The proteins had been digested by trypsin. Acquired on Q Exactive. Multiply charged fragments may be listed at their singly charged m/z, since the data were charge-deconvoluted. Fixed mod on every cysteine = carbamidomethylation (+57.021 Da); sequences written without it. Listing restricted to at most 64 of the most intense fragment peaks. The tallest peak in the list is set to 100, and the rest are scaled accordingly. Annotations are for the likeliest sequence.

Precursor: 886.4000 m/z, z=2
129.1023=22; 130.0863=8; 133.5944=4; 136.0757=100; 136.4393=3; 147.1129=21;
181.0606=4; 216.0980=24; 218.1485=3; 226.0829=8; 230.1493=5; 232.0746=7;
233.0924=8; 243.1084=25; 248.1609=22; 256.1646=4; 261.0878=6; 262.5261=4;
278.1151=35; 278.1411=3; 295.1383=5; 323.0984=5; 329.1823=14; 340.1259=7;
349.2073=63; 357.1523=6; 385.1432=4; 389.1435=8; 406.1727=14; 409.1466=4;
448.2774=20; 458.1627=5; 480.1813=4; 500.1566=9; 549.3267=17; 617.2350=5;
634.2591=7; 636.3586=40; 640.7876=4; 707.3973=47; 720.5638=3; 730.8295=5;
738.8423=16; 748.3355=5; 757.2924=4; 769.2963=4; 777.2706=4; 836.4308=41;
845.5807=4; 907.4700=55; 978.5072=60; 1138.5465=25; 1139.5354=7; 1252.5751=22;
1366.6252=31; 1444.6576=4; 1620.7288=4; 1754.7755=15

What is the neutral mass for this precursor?
1770.785 Da, the result of (m/z minus 1.00728) times 2.

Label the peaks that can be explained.
y1 = 147.1129, y2 = 248.1609, y3 = 349.2073, y4 = 448.2774, y5 = 549.3267, y6 = 636.3586, y7 = 707.3973, y8 = 836.4308, y9 = 907.4700, y10 = 978.5072, y11 = 1138.5465, y12 = 1252.5751, y13 = 1366.6252, b2 = 278.1151, b3 = 406.1727, b5 = 634.2591, y1-H2O = 129.1023, y1-NH3 = 130.0863, y2-H2O = 230.1493, y14-H2O^2 = 738.8423, b2-NH3 = 261.0878, b3-NH3 = 389.1435, b5-NH3 = 617.2350, b6-NH3 = 777.2706, int. CA = 232.0746, int. NQ = 243.1084, int. NQN = 357.1523, immonium Y = 136.0757

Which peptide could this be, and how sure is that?
- YNQNNCAAEASTVTTK - high

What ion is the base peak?
The m/z 136.0757 peak is immonium Y, meaning the immonium ion of tyrosine.

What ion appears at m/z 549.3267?
m/z 549.3267 represents y5, namely the last 5 residues (TVTTK), charge 1+.